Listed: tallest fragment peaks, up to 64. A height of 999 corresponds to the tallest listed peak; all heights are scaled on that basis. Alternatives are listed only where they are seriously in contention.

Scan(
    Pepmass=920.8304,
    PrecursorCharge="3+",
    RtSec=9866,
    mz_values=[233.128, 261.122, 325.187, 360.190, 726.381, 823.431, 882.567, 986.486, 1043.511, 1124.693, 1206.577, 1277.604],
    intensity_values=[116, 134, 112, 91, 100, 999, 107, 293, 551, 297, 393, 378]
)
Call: ATLELLKLIEPYVAYGYPSYSTIR - fairly high, 90%
PTMs: none
Chemical formula: C131H202N28O37
Mass error: -3.3 ppm
Bonds covered: 8 of 23
Precursor neutral mass: 2759.469 Da
Residues whose order the peaks leave open: A1-L8, I9-E10, P11-V13, S19-R24
Fragment assignments: internal-PY-28 at 233.128, internal-PY at 261.122, internal-PYV at 360.190, y6 at 726.381, y7 at 823.431, b8 at 882.567, y8 at 986.486, y9 at 1043.511, b10 at 1124.693, y10 at 1206.577, y11 at 1277.604

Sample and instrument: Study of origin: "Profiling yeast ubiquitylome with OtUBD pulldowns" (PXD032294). The sample was taken from Saccharomyces cerevisiae. Sample conditions: material: whole cell lysate, affinity pulldown eluate; medium: YPD; time: mid-exponential phase. Proteins were subjected to digestion with trypsin. Data were collected on Q Exactive.